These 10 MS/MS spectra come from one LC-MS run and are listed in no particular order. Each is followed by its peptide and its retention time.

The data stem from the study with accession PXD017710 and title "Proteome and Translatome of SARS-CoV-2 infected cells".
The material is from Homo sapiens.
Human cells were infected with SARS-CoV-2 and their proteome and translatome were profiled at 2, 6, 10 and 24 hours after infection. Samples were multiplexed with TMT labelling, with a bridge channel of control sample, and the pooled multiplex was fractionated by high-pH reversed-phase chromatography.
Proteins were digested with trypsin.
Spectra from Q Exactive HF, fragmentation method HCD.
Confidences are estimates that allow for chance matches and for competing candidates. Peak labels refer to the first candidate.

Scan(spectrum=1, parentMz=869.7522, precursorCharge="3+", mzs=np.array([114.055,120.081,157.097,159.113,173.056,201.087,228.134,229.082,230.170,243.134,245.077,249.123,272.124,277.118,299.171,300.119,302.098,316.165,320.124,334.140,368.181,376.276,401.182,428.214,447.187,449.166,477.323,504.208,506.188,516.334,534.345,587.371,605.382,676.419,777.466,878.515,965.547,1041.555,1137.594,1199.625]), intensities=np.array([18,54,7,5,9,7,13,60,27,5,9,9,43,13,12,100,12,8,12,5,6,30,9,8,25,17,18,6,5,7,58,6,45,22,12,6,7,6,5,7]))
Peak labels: y1 at 376.276 | y2 at 477.323 | y3 at 534.345 | y4 at 605.382 | y5 at 676.419 | y6 at 777.466 | y7 at 878.515 | y8 at 965.547 | y10 at 1137.594 | b1 at 114.055 | b2 at 229.082 | b3 at 300.119 | b4 at 447.187 | b5 at 504.208 | y3-H2O at 516.334 | y4-H2O at 587.371 | a2 at 201.087 | a3 at 272.124 | internal-GD at 173.056 | internal-EL at 243.134 | internal-DE at 245.077 | internal-FE-CO at 249.123 | internal-FE at 277.118 | internal-GDE at 302.098 | internal-FGD at 320.124 | internal-DAF at 334.140 | internal-FGDE at 449.166 | imm. F at 120.081 | cleaved tag at 230.170
Peptide candidates: {"[+42.0106]-ADAFGDELFSVFEGDSTTAAGTK[+229.1629]": "secure, 99%"}
RT (min): 128.1

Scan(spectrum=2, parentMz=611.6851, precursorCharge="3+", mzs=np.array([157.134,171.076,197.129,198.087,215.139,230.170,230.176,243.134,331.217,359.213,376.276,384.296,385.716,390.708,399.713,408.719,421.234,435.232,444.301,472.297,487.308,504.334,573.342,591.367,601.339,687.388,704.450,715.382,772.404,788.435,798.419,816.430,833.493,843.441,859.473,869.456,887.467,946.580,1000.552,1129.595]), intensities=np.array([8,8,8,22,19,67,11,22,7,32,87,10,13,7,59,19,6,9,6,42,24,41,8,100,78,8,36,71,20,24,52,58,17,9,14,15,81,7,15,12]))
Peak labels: y1 at 376.276 | y2 at 504.334 | y3 at 591.367 | y4 at 704.450 | y5 at 833.493 | y6 at 946.580 | b1 at 359.213 | b2 at 472.297 | b3 at 601.339 | b4 at 715.382 | b5 at 816.430 | b6 at 887.467 | b7 at 1000.552 | b8 at 1129.595 | y2-NH3 at 487.308 | b5-H2O at 798.419 | b6-H2O at 869.456 | a1 at 331.217 | a2 at 444.301 | a3 at 573.342 | a4 at 687.388 | a5 at 788.435 | a6 at 859.473 | internal-LE-CO at 215.139 | internal-LE at 243.134 | cleaved tag at 230.170
Peptide candidates: {"[+229.1629]-ELENTALELSQK[+229.1629]": "secure, 99%"}
RT (min): 85.5

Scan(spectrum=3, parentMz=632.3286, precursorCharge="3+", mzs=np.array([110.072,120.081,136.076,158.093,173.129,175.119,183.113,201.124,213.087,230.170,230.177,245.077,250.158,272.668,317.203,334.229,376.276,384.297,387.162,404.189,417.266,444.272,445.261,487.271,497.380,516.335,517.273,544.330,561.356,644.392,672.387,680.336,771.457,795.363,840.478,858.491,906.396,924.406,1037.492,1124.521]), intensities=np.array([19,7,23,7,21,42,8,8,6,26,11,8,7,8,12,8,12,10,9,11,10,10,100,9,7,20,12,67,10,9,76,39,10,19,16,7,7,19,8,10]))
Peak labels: y1 at 175.119 | y3 at 404.189 | y4 at 517.273 | y5 at 680.336 | y6 at 795.363 | y7 at 924.406 | y8 at 1037.492 | y9 at 1124.521 | b1 at 317.203 | b2 at 445.261 | b3 at 544.330 | b4 at 672.387 | b5 at 771.457 | b6 at 858.491 | y1-NH3 at 158.093 | y3-NH3 at 387.162 | y7-H2O at 906.396 | b6-H2O at 840.478 | a2 at 417.266 | a3 at 516.335 | a4 at 644.392 | internal-SL-CO at 173.129 | internal-SL-H2O at 183.113 | internal-SL at 201.124 | internal-ED at 245.077 | imm. Y at 136.076 | cleaved tag at 230.170
Peptide candidates: {"[+229.1629]-SQVQVSLEDYINDR": "secure, 99%"}
RT (min): 89.1

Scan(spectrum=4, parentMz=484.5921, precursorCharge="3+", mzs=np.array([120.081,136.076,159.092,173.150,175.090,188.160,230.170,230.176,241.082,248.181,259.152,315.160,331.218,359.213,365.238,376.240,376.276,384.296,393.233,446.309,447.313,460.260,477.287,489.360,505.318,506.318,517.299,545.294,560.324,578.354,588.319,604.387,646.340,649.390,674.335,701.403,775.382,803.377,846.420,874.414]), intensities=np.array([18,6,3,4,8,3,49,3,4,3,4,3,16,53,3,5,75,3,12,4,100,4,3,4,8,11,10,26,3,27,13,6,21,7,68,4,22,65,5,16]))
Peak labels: y1 at 376.276 | y2 at 447.313 | y3 at 578.354 | y4 at 649.390 | b1 at 359.213 | b2 at 545.294 | b3 at 674.335 | b4 at 803.377 | b5 at 874.414 | a1 at 331.218 | a2 at 517.299 | a3 at 646.340 | a4 at 775.382 | a5 at 846.420 | imm. W at 159.092 | cleaved tag at 230.170
Peptide candidates: {"[+229.1629]-EWEEAMAK[+229.1629]": "secure, 99%"}
RT (min): 65.6

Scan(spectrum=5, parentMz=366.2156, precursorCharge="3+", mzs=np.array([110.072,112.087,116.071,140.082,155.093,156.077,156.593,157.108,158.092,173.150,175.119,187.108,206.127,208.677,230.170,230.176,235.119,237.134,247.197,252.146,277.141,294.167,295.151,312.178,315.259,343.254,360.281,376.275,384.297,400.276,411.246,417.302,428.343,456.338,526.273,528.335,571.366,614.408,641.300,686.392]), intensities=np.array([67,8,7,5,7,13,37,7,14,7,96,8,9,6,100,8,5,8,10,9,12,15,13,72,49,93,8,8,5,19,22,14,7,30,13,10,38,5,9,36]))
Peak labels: y1 at 175.119 | y2 at 312.178 | y2++ at 156.593 | y3 at 411.246 | y3++ at 206.127 | y4 at 526.273 | y5 at 641.300 | b1 at 343.254 | b2 at 456.338 | b3 at 571.366 | b4 at 686.392 | y1-H2O at 157.108 | y1-NH3 at 158.092 | y2-H2O at 294.167 | y2-NH3 at 295.151 | a1 at 315.259 | a2 at 428.343 | internal-VH at 237.134 | imm. H at 110.072 | imm. R-NH3 at 112.087 | cleaved tag at 230.170
Peptide candidates: {"[+229.1629]-LIDDVHR": "secure, 99%"}
RT (min): 27.7

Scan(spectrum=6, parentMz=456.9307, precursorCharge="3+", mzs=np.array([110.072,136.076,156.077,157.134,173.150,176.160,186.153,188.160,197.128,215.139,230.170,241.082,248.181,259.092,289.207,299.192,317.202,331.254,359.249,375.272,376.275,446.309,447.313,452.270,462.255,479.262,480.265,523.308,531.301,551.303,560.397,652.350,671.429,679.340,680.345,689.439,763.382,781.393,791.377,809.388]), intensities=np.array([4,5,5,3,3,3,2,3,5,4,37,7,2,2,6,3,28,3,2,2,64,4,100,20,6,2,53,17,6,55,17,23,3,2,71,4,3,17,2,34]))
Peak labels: y1 at 376.275 | y2 at 447.313 | y3 at 560.397 | y4 at 689.439 | b1 at 317.202 | b2 at 480.265 | b3 at 551.303 | b4 at 680.345 | b5 at 809.388 | y1-NH3 at 359.249 | y4-H2O at 671.429 | b2-H2O at 462.255 | b5-H2O at 791.377 | a1 at 289.207 | a2 at 452.270 | a3 at 523.308 | a4 at 652.350 | a5 at 781.393 | internal-EE-H2O at 241.082 | internal-EE at 259.092 | imm. Y at 136.076 | cleaved tag at 230.170
Peptide candidates: {"[+229.1629]-SYAEELAK[+229.1629]": "secure, 99%"}
RT (min): 51.0

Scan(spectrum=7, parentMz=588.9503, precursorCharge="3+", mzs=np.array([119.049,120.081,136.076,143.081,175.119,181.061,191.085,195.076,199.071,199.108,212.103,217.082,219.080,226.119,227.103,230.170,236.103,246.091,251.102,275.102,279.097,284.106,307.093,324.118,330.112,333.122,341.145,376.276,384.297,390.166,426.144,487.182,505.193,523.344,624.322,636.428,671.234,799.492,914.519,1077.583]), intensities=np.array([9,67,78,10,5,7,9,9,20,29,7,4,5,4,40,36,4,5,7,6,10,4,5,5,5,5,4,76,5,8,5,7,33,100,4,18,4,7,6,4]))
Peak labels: y1 at 376.276 | y2 at 523.344 | y3 at 636.428 | y4 at 799.492 | y5 at 914.519 | y6 at 1077.583 | b2 at 217.082 | b2-H2O at 199.071 | b3-H2O at 330.112 | b6-NH3 at 671.234 | internal-SM-CO at 191.085 | internal-PE-CO at 199.108 | internal-NP at 212.103 | internal-SM at 219.080 | internal-PE at 227.103 | internal-MN at 246.091 | internal-YD-CO at 251.102 | internal-YD at 279.097 | internal-SMN at 333.122 | internal-NPE at 341.145 | internal-PEY at 390.166 | internal-PEYD at 505.193 | imm. F at 120.081 | imm. Y at 136.076 | cleaved tag at 230.170
Peptide candidates: {"[+42.0106]-SSMNPEYDYLFK[+229.1629]": "secure, 99%"}
RT (min): 116.3

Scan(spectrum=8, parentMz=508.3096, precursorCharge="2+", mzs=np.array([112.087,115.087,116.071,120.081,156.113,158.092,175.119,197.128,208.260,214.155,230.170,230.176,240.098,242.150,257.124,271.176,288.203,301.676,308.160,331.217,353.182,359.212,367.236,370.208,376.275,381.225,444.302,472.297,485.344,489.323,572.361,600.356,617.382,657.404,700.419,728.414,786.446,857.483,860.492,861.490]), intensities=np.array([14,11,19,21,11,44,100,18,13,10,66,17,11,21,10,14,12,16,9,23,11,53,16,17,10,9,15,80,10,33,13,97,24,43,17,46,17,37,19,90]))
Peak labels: y1 at 175.119 | y2 at 288.203 | y6 at 657.404 | b1 at 359.212 | b2 at 472.297 | b4 at 600.356 | b5 at 728.414 | y1-NH3 at 158.092 | y2-NH3 at 271.176 | a1 at 331.217 | a2 at 444.302 | a4 at 572.361 | a5 at 700.419 | internal-QL-CO at 214.155 | internal-QL at 242.150 | internal-GAQ at 257.124 | internal-IGAQ at 370.208 | imm. R-NH3 at 112.087 | cleaved tag at 230.170
Peptide candidates: {"[+229.1629]-EIGAQLR": "secure, 99%"}
RT (min): 24.7

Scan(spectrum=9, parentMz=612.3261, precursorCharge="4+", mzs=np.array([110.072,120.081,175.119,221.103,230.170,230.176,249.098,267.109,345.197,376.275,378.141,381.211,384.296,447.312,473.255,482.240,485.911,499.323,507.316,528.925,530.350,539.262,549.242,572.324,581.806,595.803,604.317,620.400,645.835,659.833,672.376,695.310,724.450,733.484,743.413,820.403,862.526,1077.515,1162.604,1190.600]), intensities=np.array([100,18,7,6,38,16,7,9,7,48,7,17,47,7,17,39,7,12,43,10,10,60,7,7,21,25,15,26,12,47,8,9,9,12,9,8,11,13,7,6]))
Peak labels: y1 at 376.275 | y2 at 507.316 | y3 at 620.400 | y4 at 733.484 | y5 at 862.526 | b4++ at 381.211 | b6++ at 482.240 | b7 at 1077.515 | b7++ at 539.262 | b8 at 1190.600 | b8++ at 595.803 | b9++ at 659.833 | b10+++ at 485.911 | b11+++ at 528.925 | a8 at 1162.604 | internal-HE-H2O at 249.098 | internal-HE at 267.109 | imm. H at 110.072 | cleaved tag at 230.170
Peptide candidates: {"[+229.1629]-RPYDSDNLQHEELLMK[+229.1629]": "secure, 99%"}
RT (min): 63.0

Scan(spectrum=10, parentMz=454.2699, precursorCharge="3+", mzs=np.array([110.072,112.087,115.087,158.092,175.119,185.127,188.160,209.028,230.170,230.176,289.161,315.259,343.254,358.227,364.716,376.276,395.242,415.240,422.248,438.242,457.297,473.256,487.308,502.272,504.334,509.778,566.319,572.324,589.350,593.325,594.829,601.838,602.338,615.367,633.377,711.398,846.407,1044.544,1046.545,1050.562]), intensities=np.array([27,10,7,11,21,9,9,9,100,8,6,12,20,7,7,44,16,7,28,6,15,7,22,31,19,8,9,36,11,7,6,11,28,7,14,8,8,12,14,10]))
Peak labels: y1 at 376.276 | y2 at 504.334 | y3 at 633.377 | y4++ at 395.242 | y6++ at 509.778 | b1 at 343.254 | b2 at 457.297 | b3 at 572.324 | b4++ at 364.716 | y2-NH3 at 487.308 | y3-H2O at 615.367 | b4-NH3 at 711.398 | a1 at 315.259 | imm. R-NH3 at 112.087 | cleaved tag at 230.170
Peptide candidates: {"[+229.1629]-INDREQK[+229.1629]": "secure, 99%"}
RT (min): 13.5